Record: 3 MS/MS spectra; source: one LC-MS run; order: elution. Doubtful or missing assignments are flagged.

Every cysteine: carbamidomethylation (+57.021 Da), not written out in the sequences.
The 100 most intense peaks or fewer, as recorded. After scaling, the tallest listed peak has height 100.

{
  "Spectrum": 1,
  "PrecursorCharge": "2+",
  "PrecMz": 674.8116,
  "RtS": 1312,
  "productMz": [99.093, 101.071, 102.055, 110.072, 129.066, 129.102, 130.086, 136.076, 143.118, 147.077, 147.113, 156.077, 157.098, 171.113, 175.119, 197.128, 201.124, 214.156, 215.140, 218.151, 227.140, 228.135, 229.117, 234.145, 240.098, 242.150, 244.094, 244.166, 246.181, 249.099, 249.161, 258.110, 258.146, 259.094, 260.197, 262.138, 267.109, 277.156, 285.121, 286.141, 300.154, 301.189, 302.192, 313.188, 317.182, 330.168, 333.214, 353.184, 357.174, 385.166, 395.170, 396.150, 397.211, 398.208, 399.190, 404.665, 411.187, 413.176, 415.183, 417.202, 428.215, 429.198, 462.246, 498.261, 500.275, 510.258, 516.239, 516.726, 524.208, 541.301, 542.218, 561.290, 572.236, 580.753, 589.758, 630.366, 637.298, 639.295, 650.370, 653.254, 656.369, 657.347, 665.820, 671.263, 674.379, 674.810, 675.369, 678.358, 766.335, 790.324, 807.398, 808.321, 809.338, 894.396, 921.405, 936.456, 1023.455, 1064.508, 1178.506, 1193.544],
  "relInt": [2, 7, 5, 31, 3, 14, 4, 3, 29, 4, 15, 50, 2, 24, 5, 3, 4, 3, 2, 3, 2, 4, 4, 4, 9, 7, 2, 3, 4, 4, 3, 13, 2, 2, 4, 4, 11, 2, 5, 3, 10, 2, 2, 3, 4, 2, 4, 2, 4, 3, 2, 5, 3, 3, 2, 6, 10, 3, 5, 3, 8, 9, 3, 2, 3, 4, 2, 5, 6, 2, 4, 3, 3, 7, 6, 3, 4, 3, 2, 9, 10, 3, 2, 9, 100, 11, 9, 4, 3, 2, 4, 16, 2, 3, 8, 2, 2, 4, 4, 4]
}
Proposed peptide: AVEQLHEEQEH, probability 0.99
Modified residues: none
Species: Caenorhabditis elegans
Termini: one end was not made by the enzyme
Peak assignments: y1 156.08, imm. H 110.07, a2 143.12, b2 171.11, y6 808.32, int EQ 258.11, y2-H2O 267.11, precursor++ 674.81, b4-NH3 411.19, b3 300.15, y5-H2O 653.25, int EQ-H2O 240.10, y5 671.26, y7 921.41, b4 428.22, imm. Q 101.07, int QL 242.15, y9-H2O++ 580.75, y6++ 404.67, y4-H2O 524.21, y9++ 589.76, y2 285.12, y3-NH3 396.15, imm. E 102.06, y8-NH3++ 516.73, y4 542.22, y9 1178.51, int VE 229.12, b7 807.40, b9 1064.51, int VE-CO 201.12, b6 678.36, b10 1193.54, y10++ 639.30, int QL-CO 214.16, y3 413.18, y3-H2O 395.17, y8-H2O++ 516.24, b5 541.30, int EE 259.09

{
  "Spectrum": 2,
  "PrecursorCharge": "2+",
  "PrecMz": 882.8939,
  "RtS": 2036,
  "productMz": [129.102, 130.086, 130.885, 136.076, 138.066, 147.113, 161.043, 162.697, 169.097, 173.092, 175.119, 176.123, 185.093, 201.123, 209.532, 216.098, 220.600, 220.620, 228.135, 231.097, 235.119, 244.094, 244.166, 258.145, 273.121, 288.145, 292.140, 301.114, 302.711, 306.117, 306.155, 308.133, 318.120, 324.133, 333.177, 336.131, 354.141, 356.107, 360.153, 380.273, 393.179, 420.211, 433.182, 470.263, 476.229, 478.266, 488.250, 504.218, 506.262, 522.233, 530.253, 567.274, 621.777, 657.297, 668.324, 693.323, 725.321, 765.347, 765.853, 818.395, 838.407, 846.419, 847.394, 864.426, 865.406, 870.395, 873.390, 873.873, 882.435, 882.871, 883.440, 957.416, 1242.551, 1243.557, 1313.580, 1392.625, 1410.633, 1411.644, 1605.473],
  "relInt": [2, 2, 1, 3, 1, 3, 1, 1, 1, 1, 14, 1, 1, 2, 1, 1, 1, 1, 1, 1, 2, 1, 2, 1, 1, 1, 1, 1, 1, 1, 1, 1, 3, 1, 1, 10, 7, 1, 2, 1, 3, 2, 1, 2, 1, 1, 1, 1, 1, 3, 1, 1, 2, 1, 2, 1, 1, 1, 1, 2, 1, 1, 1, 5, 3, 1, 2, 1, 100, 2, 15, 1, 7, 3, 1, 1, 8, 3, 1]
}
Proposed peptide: ESHPAPSTSSDTFSGEK selected as M+1, probability 0.99
Modified residues: none
Species: Caenorhabditis elegans
Peak assignments: b3-H2O 336.13, y14 1410.63, b3 354.14, y12 1242.55, y12 13C 1243.56, y1 147.11, int TFSG 393.18, b5 522.23, y14 13C 1411.64, y6 668.32, y1-H2O 129.10, int HP 235.12, y12++ 621.78, y4 420.21, precursor-H2O++ 873.39, y1-NH3 130.09, y13 1313.58, y3 333.18, y14-H2O 1392.63, b5-H2O 504.22, y5 567.27, int HPA 306.16, y7-H2O 765.35, precursor-NH3++ 873.87, y9 957.42, int PS 185.09, y13++ 657.30, y2-H2O 258.15, int PA 169.10, y8 870.40, b4-H2O 433.18

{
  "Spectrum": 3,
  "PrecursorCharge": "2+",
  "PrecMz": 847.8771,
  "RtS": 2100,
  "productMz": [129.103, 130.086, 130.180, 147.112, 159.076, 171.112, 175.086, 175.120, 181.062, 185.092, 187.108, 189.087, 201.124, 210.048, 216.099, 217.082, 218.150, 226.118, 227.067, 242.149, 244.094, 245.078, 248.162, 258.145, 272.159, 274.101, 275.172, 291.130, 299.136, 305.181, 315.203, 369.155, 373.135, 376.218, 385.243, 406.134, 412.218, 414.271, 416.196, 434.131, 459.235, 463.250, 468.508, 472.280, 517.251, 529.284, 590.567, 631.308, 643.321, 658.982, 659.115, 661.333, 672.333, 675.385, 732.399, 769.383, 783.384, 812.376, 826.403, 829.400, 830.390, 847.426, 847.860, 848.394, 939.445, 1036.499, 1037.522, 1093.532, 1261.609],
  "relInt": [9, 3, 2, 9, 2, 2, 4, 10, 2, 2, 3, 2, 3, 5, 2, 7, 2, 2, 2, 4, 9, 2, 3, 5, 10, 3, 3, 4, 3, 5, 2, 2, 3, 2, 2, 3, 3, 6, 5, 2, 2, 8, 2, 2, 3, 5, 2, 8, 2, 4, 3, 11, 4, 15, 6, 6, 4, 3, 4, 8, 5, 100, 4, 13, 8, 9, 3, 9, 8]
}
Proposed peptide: SEGCPAGPP[Oxidation]GPPGEGGQK, probability 0.75
Peak assignments: int GEG 244.09, y1-H2O 129.10, y12 1093.53, y11 1036.50, y1 147.11, y14 1261.61, y14++ 631.31, y10 939.45, b2 217.08, y8 769.38, y2-NH3 258.15, y9 826.40, y7 672.33, b3 274.10, y1-NH3 130.09, y2 275.17, int PAG 226.12, b4 434.13, a2 189.09

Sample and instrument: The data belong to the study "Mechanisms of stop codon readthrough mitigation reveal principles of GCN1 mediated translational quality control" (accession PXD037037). Species in the dataset: Caenorhabditis elegans and Homo sapiens. The digest was prepared with trypsin. Instrument: Q Exactive HF (fragmentation by HCD).